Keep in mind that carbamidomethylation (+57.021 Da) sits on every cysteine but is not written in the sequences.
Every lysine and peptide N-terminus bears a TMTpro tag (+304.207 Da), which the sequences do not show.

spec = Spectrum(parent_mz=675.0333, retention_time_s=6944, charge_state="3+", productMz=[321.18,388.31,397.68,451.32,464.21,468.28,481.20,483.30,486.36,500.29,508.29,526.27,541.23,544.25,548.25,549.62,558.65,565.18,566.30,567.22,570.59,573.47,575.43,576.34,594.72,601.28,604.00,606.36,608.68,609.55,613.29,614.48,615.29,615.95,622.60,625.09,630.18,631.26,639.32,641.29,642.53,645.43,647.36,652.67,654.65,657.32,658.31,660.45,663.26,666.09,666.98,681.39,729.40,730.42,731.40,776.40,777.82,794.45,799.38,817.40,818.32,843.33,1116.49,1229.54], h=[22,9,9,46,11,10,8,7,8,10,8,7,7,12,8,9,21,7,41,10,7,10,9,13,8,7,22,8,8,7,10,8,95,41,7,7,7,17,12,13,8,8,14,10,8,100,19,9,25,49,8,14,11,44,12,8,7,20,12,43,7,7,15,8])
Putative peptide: YYVSPSDLLDDK [near certain]
Mods: only the fixed ones
Formula: C80[13C]14H145N15[15N]4O29
Matched intensity: 49%
Observed mass: 2022.078 Da
Order not fixed by the main ion series: P5-D7
What each peak is: y4 2+ 397.68, y1 451.32, b1 468.28, y2-H2O 548.25, b7 2+ 558.65, y2 566.30, y2 13C 567.22, y8 2+ 604.00, b8-H2O 2+ 606.36, b2-H2O 613.29, b8 2+ 615.29, b2 631.26, y9 2+ 647.36, y3 681.39, b10 2+ 729.40, b3 730.42, b3 13C 731.40, y4-H2O 776.40, b11-H2O 2+ 777.82, y4 794.45, b4-H2O 799.38, b4 817.40, b4 13C 818.32, b7 1116.49, b8 1229.54

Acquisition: Source organism: Homo sapiens. The sample: strain: HEK293; material: streptavidin pulldown of cell lysate; extract: biotinylated proteins (BASU proximity labelling, streptavidin enrichment); mixed conditions: ZIKV sfRNA-BoxB or control RNA motif, Zika virus or mock infection. Cleavage enzyme: trypsin. Instrument used: Q Exactive HF. Fragmentation used: CID. The fragment scans are low resolution (about ±0.5 m/z).